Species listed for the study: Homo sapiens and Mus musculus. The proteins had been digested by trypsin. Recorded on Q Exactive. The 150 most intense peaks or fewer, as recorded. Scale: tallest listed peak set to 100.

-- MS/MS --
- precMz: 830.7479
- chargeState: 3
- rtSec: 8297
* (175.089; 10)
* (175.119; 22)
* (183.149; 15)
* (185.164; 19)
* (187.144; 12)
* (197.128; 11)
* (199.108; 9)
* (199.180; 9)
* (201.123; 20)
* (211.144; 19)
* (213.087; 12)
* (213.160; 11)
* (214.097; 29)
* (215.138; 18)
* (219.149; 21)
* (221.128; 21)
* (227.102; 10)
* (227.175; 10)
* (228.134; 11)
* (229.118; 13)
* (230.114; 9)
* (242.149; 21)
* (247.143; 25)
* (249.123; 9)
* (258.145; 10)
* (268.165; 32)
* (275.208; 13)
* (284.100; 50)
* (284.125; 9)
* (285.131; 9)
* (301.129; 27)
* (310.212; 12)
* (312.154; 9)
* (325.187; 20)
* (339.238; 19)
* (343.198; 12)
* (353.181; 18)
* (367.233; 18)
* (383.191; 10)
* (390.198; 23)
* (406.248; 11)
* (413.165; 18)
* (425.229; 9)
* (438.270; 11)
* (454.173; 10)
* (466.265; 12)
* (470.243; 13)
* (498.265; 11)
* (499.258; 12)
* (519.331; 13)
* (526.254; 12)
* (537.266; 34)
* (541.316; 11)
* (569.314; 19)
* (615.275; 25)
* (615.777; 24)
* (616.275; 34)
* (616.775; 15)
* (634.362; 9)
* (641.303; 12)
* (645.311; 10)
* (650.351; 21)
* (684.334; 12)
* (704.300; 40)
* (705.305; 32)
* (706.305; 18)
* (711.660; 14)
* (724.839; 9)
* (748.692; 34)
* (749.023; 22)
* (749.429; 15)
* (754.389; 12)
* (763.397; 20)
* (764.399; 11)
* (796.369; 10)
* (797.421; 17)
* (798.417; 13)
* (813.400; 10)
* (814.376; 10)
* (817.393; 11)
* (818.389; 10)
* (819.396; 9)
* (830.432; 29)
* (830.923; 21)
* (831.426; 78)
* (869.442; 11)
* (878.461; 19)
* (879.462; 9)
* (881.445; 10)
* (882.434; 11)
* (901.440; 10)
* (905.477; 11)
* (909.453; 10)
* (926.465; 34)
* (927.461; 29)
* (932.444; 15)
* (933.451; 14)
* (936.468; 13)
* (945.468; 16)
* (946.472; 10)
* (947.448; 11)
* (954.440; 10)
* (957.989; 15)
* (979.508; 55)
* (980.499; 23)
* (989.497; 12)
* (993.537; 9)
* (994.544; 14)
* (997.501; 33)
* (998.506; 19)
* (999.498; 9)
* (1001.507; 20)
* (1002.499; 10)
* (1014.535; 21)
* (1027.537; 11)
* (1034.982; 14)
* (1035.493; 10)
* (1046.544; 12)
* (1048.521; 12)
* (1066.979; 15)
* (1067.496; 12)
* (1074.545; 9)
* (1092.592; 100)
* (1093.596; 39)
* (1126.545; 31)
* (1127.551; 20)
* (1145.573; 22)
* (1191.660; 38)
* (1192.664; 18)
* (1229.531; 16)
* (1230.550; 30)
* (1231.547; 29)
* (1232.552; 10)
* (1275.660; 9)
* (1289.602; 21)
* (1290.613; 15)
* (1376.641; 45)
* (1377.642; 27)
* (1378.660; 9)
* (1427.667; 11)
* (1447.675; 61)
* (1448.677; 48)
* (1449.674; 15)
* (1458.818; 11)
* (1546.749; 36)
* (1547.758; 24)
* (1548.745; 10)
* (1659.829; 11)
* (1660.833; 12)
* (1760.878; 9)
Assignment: WNSTLQTLVASYEAYEDLMKK
Certainty: 99%
PTMs: none
Mass error: +2.8 ppm
Bond coverage: 16 of 20
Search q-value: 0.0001
Interpreted peaks: [(275.208, "y2"), (406.248, "y3"), (519.331, "y4"), (634.362, "y5"), (763.397, "y6"), (926.465, "y7"), (997.501, "y8"), (499.258, "y8²⁺"), (1126.545, "y9"), (1289.602, "y10"), (645.311, "y10²⁺"), (1376.641, "y11"), (1447.675, "y12"), (1546.749, "y13"), (1659.829, "y14"), (1760.878, "y15"), (1001.507, "y17²⁺"), (301.129, "b2"), (284.100, "b2-NH3"), (814.376, "b7-NH3"), (258.145, "int. VAS"), (325.187, "int. TLQ-H2O"), (343.198, "int. TLQ"), (764.399, "y6 M+1"), (927.461, "y7 M+1"), (998.506, "y8 M+1"), (1127.551, "y9 M+1"), (1290.613, "y10 M+1"), (1377.642, "y11 M+1"), (1448.677, "y12 M+1"), (1449.674, "y12 M+2"), (1547.758, "y13 M+1"), (1660.833, "y14 M+1")]